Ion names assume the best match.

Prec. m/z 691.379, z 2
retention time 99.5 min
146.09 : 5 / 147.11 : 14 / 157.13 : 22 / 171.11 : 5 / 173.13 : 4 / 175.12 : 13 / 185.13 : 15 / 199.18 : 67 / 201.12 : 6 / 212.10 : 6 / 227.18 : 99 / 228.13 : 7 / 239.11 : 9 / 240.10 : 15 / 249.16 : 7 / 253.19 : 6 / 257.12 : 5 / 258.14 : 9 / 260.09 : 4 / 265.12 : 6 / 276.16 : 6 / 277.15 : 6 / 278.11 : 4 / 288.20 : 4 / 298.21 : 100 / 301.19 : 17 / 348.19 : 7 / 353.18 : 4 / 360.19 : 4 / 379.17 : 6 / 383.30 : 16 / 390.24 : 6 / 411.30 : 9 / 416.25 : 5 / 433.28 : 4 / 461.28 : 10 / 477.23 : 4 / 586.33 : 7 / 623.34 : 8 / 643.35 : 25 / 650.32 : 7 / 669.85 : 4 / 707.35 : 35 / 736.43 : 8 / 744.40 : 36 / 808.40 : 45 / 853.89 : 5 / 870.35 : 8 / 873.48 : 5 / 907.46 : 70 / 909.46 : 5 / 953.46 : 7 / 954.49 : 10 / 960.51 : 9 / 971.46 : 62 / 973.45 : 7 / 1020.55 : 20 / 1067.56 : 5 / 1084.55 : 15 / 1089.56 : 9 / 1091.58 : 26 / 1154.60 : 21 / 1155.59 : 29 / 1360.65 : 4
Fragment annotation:
175.12	y1
379.17	y3
650.32	y6
707.35	y7
808.40	y8
971.46	y9
1084.55	y10
1155.59	y11
227.18	b2
298.21	b3
411.30	b4
586.33	y6-CH4SO
643.35	y7-CH4SO
744.40	y8-CH4SO
907.46	y9-CH4SO
953.46	y9-H2O
477.23	y9-H2O(2+)
1020.55	y10-CH4SO
1091.58	y11-CH4SO
199.18	a2
383.30	a4
157.13	internal LA-CO
171.11	internal IG
185.13	internal LA
249.16	internal IY-CO
265.12	internal YT
277.15	internal IY
348.19	internal AIY
461.28	internal LAIY
Best candidate: LLAIYTGGTIGM[+15.9949]R
Match confidence: almost certain
PTMs: oxidation on M12
Elemental formula: C61H104N16O18S
Explained intensity: 75%
Bond coverage: 8 of 12
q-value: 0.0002
Organism: Rattus norvegicus
Observed mass: 1380.743 Da

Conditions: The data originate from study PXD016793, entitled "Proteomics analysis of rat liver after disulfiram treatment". Sample organism: Rattus norvegicus. Liver homogenized in sodium deoxycholate buffer, reduced/alkylated (TCEP, chloroacetamide), trypsin digested, SDB-RPS StageTip cleanup; nanoLC C18 120 min gradient, Q Exactive HF-X DDA top20 HCD positive mode; MaxQuant LFQ. Recorded for this sample: strain: Sprague-Dawley; material: liver; treatment: none (standard diet alone); dose: 0 mg/kg body weight; medium: standard diet; time: 12 weeks. The proteins were cleaved with trypsin. Fragmentation used: HCD.